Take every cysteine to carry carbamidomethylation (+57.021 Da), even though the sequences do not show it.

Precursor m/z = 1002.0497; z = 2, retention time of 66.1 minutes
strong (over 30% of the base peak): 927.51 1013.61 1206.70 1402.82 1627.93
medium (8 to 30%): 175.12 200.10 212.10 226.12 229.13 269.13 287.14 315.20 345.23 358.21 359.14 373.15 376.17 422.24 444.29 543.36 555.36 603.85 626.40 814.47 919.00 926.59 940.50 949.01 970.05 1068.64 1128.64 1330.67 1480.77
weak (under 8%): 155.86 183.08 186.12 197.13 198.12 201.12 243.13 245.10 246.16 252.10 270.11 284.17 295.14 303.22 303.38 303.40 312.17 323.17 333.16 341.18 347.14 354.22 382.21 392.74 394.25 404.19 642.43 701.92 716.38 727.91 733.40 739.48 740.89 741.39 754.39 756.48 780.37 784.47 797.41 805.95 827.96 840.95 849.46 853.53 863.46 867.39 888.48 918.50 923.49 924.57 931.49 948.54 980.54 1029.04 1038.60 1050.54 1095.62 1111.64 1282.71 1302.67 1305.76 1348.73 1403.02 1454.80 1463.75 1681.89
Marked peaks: 175.12 y1, 246.16 y2, 345.23 y3, 555.36 y5, 626.40 y6, 739.48 y7, 853.53 y8, 924.57 y9, 1038.60 y10, 1206.70 y12, 603.85 y12++, 1305.76 y13, 1402.82 y14, 701.92 y14++, 1627.93 y16, 814.47 y16++, 229.13 b2, 376.17 b3, 805.95 y16-NH3++, 212.10 b2-NH3, 312.17 b3-CH4SO, 359.14 b3-NH3, 733.40 b7-CH4SO, 780.37 b7-NH3, 970.05 parent-CH4SO++, 197.13 PV internal, 198.12 PQ-CO internal, 226.12 PQ internal, 245.10 M[Oxidation]P internal, 323.17 PQP internal, 373.15 M[Oxidation]PQ internal, 382.21 VPAN internal, 422.24 PQPV internal
Possible peptides:
* GK[Carbamyl]M[Oxidation]PQPVPANANLAPLVAR (0.80)
* [Carbamyl]-GKM[Oxidation]PQPVPANANLAPLVAR (0.05)
Same sequence; the site is what is uncertain.
Protein match: Large ribosomal subunit protein uL1 (rpl1, Q6M0L0) | Position in protein: 127-145 | Species: Methanococcus maripaludis

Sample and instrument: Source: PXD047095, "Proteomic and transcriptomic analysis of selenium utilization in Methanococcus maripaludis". Sample source (organism): Methanococcus maripaludis. Sample details: strain: JJ (DSM 2067); genome: CP026606; material: cells; medium: McSe medium. Cleavage enzyme: trypsin. Spectra were acquired by HCD fragmentation; the instrument was Q Exactive.